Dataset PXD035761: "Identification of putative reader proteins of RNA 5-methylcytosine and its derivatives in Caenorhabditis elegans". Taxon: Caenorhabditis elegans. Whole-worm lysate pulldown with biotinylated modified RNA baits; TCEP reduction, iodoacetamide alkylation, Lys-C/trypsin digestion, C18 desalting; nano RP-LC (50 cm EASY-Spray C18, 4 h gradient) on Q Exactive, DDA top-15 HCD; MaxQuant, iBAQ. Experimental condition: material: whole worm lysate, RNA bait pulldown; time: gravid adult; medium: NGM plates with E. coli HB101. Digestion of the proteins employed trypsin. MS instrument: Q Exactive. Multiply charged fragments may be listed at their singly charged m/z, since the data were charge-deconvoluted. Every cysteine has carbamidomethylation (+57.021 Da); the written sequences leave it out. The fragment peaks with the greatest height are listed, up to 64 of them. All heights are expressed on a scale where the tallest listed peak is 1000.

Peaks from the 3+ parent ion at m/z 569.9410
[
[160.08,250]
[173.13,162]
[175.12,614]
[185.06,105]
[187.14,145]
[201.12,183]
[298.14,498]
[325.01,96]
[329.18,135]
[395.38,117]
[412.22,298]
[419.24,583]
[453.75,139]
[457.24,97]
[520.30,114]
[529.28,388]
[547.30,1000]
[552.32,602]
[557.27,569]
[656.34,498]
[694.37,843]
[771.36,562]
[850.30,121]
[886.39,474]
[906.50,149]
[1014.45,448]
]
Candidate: DGREVVDDQFQMIR
How sure: very high
Other candidates: none found
Modifications: none; Elemental formula: C71H114N22O25S; Monoisotopic mass: 1706.8046 Da; Explained intensity: 61%; Protein match: Mediator of RNA polymerase II transcription subunit 7 (let-49, Q95Q17); Taxon: Caenorhabditis elegans; Neutral mass: 1706.801 Da; Residues whose order the peaks leave open: D1-V5, M12-I13
Ion assignments: 175.12 -> y1, 419.24 -> y3, 547.30 -> y4, 557.27 -> b5, 656.34 -> b6, 694.37 -> y5, 771.36 -> b7, 886.39 -> b8, 1014.45 -> b9